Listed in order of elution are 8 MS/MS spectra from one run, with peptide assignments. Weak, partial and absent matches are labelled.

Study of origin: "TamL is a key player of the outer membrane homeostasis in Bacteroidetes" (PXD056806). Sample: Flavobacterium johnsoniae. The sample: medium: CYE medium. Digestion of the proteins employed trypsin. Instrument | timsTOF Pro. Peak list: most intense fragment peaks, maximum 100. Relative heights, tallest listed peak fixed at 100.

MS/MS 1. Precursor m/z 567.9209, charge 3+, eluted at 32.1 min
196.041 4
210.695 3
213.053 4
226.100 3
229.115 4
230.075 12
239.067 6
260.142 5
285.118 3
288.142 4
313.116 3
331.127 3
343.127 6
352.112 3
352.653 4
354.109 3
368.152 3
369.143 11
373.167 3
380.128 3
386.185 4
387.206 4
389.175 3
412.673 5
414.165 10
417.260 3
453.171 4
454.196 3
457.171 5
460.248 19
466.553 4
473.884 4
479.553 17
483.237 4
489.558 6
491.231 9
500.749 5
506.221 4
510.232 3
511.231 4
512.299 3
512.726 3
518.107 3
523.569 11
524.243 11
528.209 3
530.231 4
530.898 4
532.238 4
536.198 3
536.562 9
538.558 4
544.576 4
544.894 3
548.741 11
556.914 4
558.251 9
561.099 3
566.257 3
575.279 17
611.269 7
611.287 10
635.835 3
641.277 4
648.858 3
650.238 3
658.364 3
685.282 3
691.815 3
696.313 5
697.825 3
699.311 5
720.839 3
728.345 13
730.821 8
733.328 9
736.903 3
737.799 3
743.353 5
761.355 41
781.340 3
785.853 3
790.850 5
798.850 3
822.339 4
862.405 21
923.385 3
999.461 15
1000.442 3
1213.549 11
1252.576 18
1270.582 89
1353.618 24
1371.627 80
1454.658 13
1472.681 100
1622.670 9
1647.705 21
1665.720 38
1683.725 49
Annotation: 460.248 (y4), 575.279 (y5 +N[+0.9840]), 288.142 (y5^2+), 761.355 (y6 +W), 862.405 (y7 +T), 999.461 (y8 +H), 1213.549 (y10 +VD), 1270.582 (y11 +G), 1371.627 (y12 +T), 1472.681 (y13 +T), 230.075 (b2 +DN), 331.127 (b3 +T), 558.251 (y5-NH3), 743.353 (y6-H2O), 491.231 (y8-H2O^2+), 548.741 (y9-H2O^2+), 1252.576 (y11-H2O), 1353.618 (y12-H2O), 1454.658 (y13-H2O), 213.053 (b2-NH3), 313.116 (b3-H2O), 414.165 (b4-H2O), 685.282 (b7-H2O), 822.339 (b8-H2O), 923.385 (b9-H2O)
Best hit: DNTTGVDHTWN[+0.9840]GVER 0.90
Calculated monoisotopic mass: 1700.7390 Da | Observed mass: 1700.741 Da | Residues the ladder does not order: D1-N2, V6-D7, G12-R15

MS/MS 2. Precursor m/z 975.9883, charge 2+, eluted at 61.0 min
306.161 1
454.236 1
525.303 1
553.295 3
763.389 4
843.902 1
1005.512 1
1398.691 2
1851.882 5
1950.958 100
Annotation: 306.161 (y2 +MR), 763.389 (y6), 1005.512 (y8 +EI), 1398.691 (y11 +YTE), 1851.882 (y16), 454.236 (b5), 553.295 (b6 +V), 525.303 (a6), 1950.958 (precursor)
Best hit: VPAGEVYTEEIKNSQMR 0.90
Calculated monoisotopic mass: 1949.9517 Da | Observed mass: 1949.962 Da | Termini: one end was not made by the enzyme | Residues the ladder does not order: P2-E5, Y7-E9, E10-I11, K12-Q15, M16-R17

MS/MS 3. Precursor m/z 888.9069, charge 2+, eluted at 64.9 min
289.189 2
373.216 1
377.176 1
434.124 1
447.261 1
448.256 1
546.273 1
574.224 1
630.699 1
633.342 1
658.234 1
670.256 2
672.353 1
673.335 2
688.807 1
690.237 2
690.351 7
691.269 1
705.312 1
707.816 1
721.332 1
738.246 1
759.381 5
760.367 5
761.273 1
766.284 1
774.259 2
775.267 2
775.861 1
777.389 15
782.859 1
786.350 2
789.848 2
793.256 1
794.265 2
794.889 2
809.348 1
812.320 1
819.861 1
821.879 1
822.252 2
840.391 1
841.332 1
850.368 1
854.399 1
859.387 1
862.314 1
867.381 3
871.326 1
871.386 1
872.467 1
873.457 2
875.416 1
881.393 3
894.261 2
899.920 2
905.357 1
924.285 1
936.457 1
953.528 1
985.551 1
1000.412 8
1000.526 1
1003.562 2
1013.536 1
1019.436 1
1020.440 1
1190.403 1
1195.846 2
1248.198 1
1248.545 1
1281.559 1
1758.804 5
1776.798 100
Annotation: 289.189 (y3 +AAK), 1281.559 (y11)
Best hit: M[+15.9949]LAYNC[+57.0215]SPSFNWAAK as its M+1 isotope 0.25 / MLAYNC[+57.0215]SPSFNW[+15.9949]AAK as its M+1 isotope 0.05
The fragments leave the site open.
Observed mass: 1775.799 Da (M+1 peak)

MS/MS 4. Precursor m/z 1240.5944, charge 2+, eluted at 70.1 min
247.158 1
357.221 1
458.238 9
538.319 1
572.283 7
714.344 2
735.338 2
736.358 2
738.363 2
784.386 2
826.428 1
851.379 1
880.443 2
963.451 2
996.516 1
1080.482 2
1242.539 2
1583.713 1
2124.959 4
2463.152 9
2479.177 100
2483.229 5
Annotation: 458.238 (y4), 572.283 (y5 +N), 735.338 (y6 +Y), 963.451 (y8 +LD), 826.428 (b8), 738.363 (b7-NH3), 880.443 (b9-NH3), 2479.177 (precursor)
Best hit: LLEINDGAAVQNYDLDYNPDAR as its M+1 isotope 0.15 / LLEINDGAAVQN[+0.9840]YDLDYNPDAR 0.15 / LLEINDGAAVQ[+0.9840]NYDLDYNPDAR 0.15
Observed mass: 2479.174 Da (M+1 peak)

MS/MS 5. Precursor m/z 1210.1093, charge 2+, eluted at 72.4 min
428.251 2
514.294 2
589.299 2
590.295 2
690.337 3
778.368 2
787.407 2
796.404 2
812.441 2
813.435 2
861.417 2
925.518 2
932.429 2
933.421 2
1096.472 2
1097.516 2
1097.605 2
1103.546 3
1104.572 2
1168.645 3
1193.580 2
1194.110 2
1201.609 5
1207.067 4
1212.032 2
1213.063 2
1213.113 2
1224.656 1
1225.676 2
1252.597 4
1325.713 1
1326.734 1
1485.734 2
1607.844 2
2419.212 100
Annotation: 589.299 (y5), 690.337 (y6 +T), 933.421 (y9 +ADG), 1096.472 (y10 +Y), 1252.597 (y12 +GV), 428.251 (b4), 812.441 (b9), 925.518 (b10 +I), 1224.656 (b13 +LEG), 1201.609 (precursor-NH3^2+), 2419.212 (precursor)
Best hit: NTLVNGGGVILEGVYADGTPN[+0.9840]TTR 0.85
Calculated monoisotopic mass: 2418.2027 Da | Protein: SusC-like TonB-dependent receptor (Fjoh_0403, A5FMY7) | Observed mass: 2418.204 Da | Residues the ladder does not order: N1-V4, N5-V9, L11-E12, A16-G18, P20-R24

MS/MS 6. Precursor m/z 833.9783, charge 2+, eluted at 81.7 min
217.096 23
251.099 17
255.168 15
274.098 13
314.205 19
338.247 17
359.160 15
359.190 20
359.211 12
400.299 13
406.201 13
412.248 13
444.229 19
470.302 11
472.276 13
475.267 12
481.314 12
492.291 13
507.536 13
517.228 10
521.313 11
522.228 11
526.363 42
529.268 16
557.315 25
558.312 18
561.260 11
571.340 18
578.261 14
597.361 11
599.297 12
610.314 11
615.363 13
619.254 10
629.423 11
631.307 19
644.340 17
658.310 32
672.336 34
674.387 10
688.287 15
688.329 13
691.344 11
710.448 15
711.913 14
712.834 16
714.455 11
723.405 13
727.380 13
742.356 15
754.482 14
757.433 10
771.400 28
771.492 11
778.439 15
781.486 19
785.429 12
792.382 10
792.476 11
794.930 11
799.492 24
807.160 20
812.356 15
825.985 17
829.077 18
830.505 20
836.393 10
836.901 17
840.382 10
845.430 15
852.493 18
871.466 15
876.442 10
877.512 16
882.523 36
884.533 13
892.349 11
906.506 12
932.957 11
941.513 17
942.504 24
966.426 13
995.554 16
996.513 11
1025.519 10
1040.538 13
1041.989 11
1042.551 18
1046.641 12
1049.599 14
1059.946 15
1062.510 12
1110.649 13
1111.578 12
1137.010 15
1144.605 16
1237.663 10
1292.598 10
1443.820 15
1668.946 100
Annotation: 359.190 (y3 +PKN[+0.9840]), 472.276 (y4 +I), 882.523 (y8), 1110.649 (y10 +DI), 711.913 (y14^2+), 444.229 (b5), 557.315 (b6 +L), 672.336 (b7 +D), 785.429 (b8 +I), 995.554 (b10 +PL), 644.340 (a7)
Best hit: IMAAGLDIPLLSIPKN[+0.9840] 0.65
Observed mass: 1665.942 Da

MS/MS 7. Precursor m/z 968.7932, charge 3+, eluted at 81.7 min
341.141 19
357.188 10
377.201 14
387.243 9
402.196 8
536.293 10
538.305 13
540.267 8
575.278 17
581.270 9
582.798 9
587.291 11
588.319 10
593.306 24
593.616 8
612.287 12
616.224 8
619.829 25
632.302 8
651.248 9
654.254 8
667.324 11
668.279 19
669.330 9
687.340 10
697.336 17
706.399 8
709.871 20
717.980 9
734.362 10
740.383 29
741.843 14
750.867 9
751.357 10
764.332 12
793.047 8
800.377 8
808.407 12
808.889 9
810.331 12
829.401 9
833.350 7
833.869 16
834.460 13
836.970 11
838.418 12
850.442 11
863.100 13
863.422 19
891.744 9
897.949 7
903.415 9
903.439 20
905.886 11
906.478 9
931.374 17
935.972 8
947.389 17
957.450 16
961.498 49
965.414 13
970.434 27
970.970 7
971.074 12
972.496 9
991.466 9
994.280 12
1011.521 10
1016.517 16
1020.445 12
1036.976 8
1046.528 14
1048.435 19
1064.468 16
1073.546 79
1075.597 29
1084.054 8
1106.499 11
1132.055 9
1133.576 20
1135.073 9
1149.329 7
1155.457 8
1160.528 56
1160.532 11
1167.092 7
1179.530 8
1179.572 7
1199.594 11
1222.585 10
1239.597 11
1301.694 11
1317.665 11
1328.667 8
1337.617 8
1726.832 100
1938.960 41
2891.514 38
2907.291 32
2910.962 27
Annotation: 593.306 (y5), 706.399 (y6 +L), 834.460 (y7 +Q), 1075.597 (y10 +LGA), 538.305 (y10^2+), 619.829 (y11^2+ +Y), 750.867 (y13^2+ +DM[+15.9949]), 863.422 (y16^2+ +PGA), 1222.585 (y22^2+), 965.414 (b8), 1179.530 (b10 +TL), 741.843 (y13-H2O^2+), 961.498 (y18-H2O^2+), 947.389 (b8-H2O), 1048.435 (b9-H2O)
Best hit: LMN[+0.9840]TENNFTLPGADM[+15.9949]YLGAQLFDGVR 0.35 / LMNTENN[+0.9840]FTLPGADM[+15.9949]YLGAQLFDGVR 0.25 / LMNTEN[+0.9840]NFTLPGADM[+15.9949]YLGAQLFDGVR 0.25
The fragments leave the site open.
Protein: Porin (SAMN05444388_101124, A0A1M5FVJ1) | Observed mass: 2903.358 Da

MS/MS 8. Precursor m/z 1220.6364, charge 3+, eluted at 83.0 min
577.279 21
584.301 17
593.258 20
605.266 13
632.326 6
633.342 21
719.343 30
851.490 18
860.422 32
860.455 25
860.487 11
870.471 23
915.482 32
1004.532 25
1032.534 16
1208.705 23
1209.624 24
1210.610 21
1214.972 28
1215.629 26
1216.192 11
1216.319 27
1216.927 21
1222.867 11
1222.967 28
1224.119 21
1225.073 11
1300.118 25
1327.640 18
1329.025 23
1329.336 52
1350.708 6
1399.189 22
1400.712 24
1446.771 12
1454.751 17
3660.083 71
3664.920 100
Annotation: 851.490 (y7), 1208.705 (y10 +FPL), 1400.712 (y25^2+), 860.455 (b7), 1032.534 (b19^2+), 1300.118 (b23^2+), 1454.751 (b26^2+ +PLV), 1214.972 (precursor-NH3^3+)
Best hit: FKEIN[+0.9840]NLGTINQSFQLGTGSWDFPLVTEYVIK 0.25 / FKEINN[+0.9840]LGTINQSFQLGTGSWDFPLVTEYVIK 0.20 / FKEINNLGTINQSFQLGTGSWDFPLVTEYVIK as its M+1 isotope 0.10
Observed mass: 3658.887 Da